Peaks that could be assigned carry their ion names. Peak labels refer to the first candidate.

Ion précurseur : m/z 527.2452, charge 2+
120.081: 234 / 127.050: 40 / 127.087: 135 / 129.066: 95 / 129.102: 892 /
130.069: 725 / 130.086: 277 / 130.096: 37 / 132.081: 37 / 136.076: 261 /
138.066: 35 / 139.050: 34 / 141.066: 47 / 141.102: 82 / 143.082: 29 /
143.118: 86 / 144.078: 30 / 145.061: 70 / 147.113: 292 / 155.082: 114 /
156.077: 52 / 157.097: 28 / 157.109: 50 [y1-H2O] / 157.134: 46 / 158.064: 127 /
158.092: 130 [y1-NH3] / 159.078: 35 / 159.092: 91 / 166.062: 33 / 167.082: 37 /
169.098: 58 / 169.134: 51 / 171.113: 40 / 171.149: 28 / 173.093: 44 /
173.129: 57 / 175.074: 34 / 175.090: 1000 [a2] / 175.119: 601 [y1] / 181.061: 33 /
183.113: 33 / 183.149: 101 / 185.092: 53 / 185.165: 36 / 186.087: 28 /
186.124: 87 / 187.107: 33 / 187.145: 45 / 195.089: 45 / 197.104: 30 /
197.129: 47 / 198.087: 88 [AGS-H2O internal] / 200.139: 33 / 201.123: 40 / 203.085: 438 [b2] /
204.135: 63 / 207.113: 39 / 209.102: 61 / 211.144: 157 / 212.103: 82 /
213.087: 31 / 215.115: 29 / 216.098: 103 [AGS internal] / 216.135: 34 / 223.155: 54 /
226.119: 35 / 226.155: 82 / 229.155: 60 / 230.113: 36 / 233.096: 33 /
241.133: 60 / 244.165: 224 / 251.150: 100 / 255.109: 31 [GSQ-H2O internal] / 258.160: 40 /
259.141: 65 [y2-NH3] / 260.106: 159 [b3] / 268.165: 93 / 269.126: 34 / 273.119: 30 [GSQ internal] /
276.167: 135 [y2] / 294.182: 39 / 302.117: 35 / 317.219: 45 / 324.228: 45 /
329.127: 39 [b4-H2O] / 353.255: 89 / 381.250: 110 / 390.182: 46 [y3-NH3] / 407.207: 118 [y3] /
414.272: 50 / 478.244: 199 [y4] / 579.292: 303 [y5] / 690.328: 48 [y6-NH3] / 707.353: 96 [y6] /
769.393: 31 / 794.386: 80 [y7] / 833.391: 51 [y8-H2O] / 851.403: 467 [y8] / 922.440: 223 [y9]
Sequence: MAGSQTAMTR
P(correct): 99%
Runners-up: -
Modified residues: none
Matched intensity: 40%
Cleavages seen: 9 of 9
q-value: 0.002
Precursor neutral mass: 1052.476 Da

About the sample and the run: Sample conditions: organism: wastewater treatment plant microbial community; extract: total protein, tryptic peptides. enzyme=trypsin. How were the spectra acquired? On Q Exactive Plus, using HCD.